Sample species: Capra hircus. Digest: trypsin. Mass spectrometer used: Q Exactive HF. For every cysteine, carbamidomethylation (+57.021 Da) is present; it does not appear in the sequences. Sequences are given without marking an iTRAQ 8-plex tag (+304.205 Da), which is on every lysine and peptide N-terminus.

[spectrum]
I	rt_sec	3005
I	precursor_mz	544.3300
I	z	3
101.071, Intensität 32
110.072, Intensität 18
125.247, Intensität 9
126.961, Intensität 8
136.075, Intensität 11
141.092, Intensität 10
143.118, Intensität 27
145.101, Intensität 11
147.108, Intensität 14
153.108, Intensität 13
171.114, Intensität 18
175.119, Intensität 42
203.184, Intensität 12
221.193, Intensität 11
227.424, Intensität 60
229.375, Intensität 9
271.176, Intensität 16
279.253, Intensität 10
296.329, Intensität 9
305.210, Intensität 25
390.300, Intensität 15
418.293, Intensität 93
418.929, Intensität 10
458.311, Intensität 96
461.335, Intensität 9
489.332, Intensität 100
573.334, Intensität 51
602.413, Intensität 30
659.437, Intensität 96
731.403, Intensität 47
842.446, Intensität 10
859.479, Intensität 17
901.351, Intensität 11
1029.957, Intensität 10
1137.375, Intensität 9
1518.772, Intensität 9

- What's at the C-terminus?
  Arginine (R).

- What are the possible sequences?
  LALGLQGTN[+0.9840]GIIR - 99%

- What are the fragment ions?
  101.07,imm(Q)
143.12,int. LG-CO
171.11,int. LG
175.12,y1
271.18,y2-NH3
305.21,whole tag
390.30,a1
418.29,b1
458.31,y4
461.34,a2
489.33,b2
573.33,y5
602.41,b3
659.44,b4
731.40,y7
842.45,y8-NH3
859.48,y8

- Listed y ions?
  y1, y4, y5, y7 and y8.